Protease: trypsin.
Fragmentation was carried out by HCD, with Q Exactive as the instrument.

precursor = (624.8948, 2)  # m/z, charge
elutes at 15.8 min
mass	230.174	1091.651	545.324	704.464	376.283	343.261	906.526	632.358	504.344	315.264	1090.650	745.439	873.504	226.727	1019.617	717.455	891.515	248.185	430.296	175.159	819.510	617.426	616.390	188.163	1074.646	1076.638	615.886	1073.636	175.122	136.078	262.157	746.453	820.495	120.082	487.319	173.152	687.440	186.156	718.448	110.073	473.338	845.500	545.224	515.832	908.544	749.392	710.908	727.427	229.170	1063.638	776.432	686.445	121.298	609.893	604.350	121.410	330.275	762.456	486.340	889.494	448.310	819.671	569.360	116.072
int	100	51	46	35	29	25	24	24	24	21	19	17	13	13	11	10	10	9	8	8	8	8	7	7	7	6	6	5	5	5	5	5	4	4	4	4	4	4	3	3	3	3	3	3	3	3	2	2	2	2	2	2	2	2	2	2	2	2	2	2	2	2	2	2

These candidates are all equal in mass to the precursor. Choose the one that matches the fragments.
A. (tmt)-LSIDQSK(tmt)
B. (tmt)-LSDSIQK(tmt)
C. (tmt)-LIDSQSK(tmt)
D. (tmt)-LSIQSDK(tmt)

B. b and y ions with a match: 6 for A, 11 for B, 4 for C and 6 for D.

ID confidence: 99%
Ions assigned:
376.283,y1
504.344,y2
617.426,y3
704.464,y4
906.526,y6
343.261,b1
430.296,b2
545.324,b3
632.358,b4
745.439,b5
873.504,b6
486.340,y2-18
487.319,y2-17
686.445,y4-18
687.440,y4-17
889.494,y6-17
727.427,b5-18
315.264,a1
717.455,a5
845.500,a6
615.886,precursor-18(2+)
230.174,cleaved tag
616.390,precursor-18(2+)+i
718.448,a5+i
746.453,b5+i